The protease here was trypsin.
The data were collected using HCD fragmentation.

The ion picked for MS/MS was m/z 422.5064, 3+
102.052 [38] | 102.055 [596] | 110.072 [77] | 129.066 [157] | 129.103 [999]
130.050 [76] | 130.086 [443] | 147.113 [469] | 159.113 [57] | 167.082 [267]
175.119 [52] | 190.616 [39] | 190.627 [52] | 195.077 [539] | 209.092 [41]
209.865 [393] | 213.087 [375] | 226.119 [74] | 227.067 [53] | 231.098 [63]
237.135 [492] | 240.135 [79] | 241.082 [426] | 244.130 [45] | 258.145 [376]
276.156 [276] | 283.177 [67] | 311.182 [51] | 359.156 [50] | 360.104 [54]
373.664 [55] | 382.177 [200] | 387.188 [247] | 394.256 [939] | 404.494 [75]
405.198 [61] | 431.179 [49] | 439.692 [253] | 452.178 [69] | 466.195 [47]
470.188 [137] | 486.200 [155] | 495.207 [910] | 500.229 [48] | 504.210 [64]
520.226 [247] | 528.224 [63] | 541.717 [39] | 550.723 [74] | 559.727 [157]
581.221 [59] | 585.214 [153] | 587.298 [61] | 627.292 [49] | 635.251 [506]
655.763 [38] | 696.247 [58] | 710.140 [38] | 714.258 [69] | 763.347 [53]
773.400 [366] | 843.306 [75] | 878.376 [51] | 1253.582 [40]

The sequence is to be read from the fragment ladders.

The neutral mass is 1264.497 Da for the 3+ precursor at m/z 422.5064.

We read the y series from the C-terminus, starting from water plus a proton (19.018):
y1 147.113: +128.095 = K
y2 276.156: +129.043 = E
y3 405.198: +129.042 = E
y4 520.226: +115.028 = D
y5 635.251: +115.025 = D
y6 763.347: +128.096 = K
y7 878.376: +115.029 = D
MH+ minus the last y ion: 387.13 = an unresolved gap

Reading, N- to C-terminus: [387.13]DKDDEEK (unresolved stretches are given as masses).

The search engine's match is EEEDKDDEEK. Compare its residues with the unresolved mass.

EEE weighs 387.128, for the gap of 387.13.
Peptide mass: 1264.494 Da (calculated).

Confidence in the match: 99%
Fragment ions: 102.055: a1, 129.103: y1-H2O, 130.086: y1-NH3, 147.113: y1, 231.098: a2, 241.082: b2-H2O, 244.130: int(DK), 258.145: y2-H2O, 276.156: y2, 359.156: int(DKD), 360.104: int(DDE), 373.664: y6-NH3++, 382.177: y6++, 387.188: y3-H2O, 405.198: y3, 431.179: y7-NH3++, 439.692: y7++, 495.207: y8-H2O++, 504.210: y8++, 520.226: y4, 559.727: y9-H2O++, 635.251: y5, 763.347: y6, 843.306: b7-H2O, 878.376: y7